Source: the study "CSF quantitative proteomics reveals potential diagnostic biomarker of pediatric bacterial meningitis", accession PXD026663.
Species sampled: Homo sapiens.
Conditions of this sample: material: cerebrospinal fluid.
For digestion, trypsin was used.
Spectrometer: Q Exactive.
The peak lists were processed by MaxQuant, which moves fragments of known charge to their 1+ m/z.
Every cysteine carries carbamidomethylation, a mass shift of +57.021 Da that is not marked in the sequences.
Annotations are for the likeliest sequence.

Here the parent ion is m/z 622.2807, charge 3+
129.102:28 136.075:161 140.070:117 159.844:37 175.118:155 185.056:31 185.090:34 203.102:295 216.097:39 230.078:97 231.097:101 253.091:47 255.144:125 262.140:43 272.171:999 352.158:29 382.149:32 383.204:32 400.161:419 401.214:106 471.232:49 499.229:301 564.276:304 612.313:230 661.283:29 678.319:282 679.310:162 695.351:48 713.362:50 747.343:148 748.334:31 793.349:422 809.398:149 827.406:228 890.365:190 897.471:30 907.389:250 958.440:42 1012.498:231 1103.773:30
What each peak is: 175.118 y1 +R | 272.171 y2 +P | 401.214 y3 +E | 564.276 y4 +Y | 678.319 y5 +N | 793.349 y6 +N(+0.98) | 907.389 y7 +N | 400.161 b3 +FDH | 499.229 b4 +V | 612.313 b5 +I | 713.362 b6 +T | 827.406 b7 +N | 958.440 b8 +M | 255.144 y2-NH3 | 383.204 y3-H2O | 890.365 y7-NH3 | 382.149 b3-H2O | 695.351 b6-H2O | 809.398 b7-H2O | 471.232 a4 | 216.097 internal-TN | 230.078 internal-NN(+0.98) | 253.091 internal-DH | 352.158 internal-DHV | 136.075 imm. Y
Interpretation: FDHVITNMNN(+0.98)NYEPR
Posterior probability: 75%
Lower-ranked matches: FDHVITNMNNN(+0.98)YEPR (confidence 15%)
Protein's organism: Homo sapiens